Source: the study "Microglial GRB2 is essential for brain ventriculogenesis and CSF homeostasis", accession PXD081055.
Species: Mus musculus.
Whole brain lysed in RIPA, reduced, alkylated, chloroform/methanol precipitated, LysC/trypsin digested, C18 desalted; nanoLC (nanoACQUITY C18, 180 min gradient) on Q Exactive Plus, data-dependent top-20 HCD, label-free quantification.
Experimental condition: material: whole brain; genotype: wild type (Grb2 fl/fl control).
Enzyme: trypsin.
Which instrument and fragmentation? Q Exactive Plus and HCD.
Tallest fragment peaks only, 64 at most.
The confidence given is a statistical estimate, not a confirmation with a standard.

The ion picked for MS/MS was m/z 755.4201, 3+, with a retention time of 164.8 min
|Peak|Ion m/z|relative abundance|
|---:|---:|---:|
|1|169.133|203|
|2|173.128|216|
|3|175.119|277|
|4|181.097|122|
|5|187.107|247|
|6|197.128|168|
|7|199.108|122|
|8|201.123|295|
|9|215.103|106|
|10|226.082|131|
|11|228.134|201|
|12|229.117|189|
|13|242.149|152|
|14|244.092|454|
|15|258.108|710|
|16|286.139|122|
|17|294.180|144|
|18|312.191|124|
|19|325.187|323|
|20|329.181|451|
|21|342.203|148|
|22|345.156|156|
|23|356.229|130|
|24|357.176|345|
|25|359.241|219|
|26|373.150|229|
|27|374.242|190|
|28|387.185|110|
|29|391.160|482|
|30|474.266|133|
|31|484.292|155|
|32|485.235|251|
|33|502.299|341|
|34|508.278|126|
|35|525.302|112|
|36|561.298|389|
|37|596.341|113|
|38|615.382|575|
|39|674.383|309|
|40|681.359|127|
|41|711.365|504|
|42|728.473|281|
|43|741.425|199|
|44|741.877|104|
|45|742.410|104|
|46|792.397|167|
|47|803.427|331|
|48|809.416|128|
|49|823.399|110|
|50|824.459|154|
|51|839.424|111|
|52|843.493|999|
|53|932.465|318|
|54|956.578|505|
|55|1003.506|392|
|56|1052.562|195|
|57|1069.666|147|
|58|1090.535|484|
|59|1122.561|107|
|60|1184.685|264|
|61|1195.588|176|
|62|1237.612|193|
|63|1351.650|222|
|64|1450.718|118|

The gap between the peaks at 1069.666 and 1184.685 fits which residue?
A difference of 115.019 is observed; it matches aspartate (D), residue mass 115.027.

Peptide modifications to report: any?
None to report.

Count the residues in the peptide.
The peptide is 21 residues long.

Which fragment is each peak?
y3 (374.242) | y4 (502.299) | y5 (615.382) | y6 (728.473) | y7 (843.493) | y8 (956.578) | y9 (1069.666) | y10 (1184.685) | b3 (258.108) | b4 (357.176) | b5 (485.235) | b7 (681.359) | b8 (809.416) | b12 (1195.588) | y6-NH3^2 (356.229) | b8-NH3 (792.397) | a4 (329.181) | internal ADV (286.139) | internal VQP (325.187) | internal LDL (342.203) | internal TGLD (387.185) | internal PVQTGL (596.341)

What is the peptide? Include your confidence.
AADVQPVQTGLDLLDILQQVK
Reliability: 99%

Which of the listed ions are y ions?
y3, y4, y5, y6, y7, y8, y9 and y10.

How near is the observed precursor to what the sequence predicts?
We calculate m/z 755.4214, so the error is -1.7 ppm.

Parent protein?
2',3'-cyclic-nucleotide 3'-phosphodiesterase (Cnp, P16330), residues 335 to 355.